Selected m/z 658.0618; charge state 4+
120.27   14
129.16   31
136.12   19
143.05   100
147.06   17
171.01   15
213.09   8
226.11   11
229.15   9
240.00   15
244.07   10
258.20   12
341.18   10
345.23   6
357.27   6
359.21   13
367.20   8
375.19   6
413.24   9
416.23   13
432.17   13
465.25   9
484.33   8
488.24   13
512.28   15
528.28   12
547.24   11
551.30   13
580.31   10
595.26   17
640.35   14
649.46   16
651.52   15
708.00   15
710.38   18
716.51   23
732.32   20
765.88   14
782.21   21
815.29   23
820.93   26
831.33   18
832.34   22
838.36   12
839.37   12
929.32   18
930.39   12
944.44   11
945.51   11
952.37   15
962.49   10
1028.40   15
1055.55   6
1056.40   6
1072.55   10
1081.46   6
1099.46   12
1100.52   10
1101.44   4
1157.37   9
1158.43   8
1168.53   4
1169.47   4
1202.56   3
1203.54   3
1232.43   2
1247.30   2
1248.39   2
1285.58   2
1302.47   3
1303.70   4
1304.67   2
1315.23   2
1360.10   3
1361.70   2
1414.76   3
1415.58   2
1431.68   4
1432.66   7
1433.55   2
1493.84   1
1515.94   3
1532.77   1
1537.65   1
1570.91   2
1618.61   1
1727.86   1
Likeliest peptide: GIDSEGHAANFVETEQIVHYNGNK
Probability correct: 0.98
Mods: none | Theoretical neutral mass: 2628.2205 Da | Precursor mass error: -0.9 ppm | Share of listed intensity explained: 46% | Backbone bonds with an ion: 14 of 23 | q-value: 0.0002 | Precursor neutral mass: 2628.218 Da | Residues the ladder does not order: G1-I2, S4-A9, T14-E15, N21-N23
Fragment annotation: y1-H2O = 129.16, Imm-Y = 136.12, a2 = 143.05, y1 = 147.06, b2 = 171.01, y2-NH3 = 244.07, a3 = 258.20, a4 = 345.23, y7^2 = 416.23, y4 = 432.17, y5 = 595.26, y12^2 = 716.51, y6 = 732.32, y13^2 = 765.88, y21^3 = 782.21, y7 = 831.33, b9 = 838.36, y8 = 944.44, b10 = 952.37, y9 = 1072.55, b11-H2O = 1081.46, b11 = 1099.46, b11 iso1 = 1100.52, y11-NH3 = 1285.58, y11 = 1302.47, y12 = 1431.68

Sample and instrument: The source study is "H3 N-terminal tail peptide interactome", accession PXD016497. Species of origin: Xenopus laevis. Recorded for this sample: material: egg extract; extract: biotinylated H3.3 N-terminal tail peptide pull-down, streptavidin beads. Digestion: trypsin. Recorded with HCD fragmentation (instrument: Orbitrap Fusion). Fragment m/z values are accurate only to about 0.5.